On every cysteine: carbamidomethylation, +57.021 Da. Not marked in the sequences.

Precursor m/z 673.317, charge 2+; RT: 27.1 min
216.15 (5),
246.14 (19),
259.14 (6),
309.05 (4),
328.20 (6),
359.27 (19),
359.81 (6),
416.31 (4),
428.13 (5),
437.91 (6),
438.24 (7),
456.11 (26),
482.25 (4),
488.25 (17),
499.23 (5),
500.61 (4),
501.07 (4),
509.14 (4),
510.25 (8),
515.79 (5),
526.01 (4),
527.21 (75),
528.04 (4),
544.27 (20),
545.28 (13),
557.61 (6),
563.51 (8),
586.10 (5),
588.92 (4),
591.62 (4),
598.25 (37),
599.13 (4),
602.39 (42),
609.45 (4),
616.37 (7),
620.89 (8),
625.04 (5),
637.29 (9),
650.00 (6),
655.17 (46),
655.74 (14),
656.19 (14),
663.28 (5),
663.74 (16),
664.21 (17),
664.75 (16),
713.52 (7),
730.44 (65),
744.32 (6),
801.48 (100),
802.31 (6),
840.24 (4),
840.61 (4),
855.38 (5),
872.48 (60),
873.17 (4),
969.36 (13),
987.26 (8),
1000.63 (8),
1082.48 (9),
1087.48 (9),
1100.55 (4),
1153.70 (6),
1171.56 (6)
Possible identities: {"EESQAAQNEIAR": "99%"}
Modified residues: none
Formula: C53H88N18O23
Calculated monoisotopic mass: 1344.6270 Da
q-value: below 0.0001
Measured neutral mass: 1344.619 Da
Ion assignments:
ion	m/z
y2	246.14
b2	259.14
b3-H2O	328.20
y3	359.27
b4-H2O	456.11
y4	488.25
b5-H2O	527.21
b5-H2O 13C	528.04
y10++	544.27
b5	545.28
b6-H2O	598.25
b6-H2O 13C	599.13
y5	602.39
b6	616.37
precursor-H2O++	664.21
y6	730.44
b7	744.32
y7	801.48
y7 13C	802.31
y8-NH3	855.38
y8	872.48
b9-H2O	969.36
y9	1000.63
b10-H2O	1082.48
y10	1087.48
b10	1100.55
b11-H2O	1153.70
b11	1171.56

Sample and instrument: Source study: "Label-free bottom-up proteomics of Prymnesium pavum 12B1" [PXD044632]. The sample was taken from Prymnesium parvum. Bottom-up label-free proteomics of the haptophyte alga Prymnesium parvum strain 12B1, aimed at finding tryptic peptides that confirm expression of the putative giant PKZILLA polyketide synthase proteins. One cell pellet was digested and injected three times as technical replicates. Sample conditions: strain: 12B1; material: lyophilized cell pellet; extract: tryptic peptides (urea/SDS lysate). The peptides come from proteins digested with trypsin. The measurements used Orbitrap Fusion as the mass spectrometer and CID for fragmentation. The fragment scans are low resolution (about ±0.5 m/z).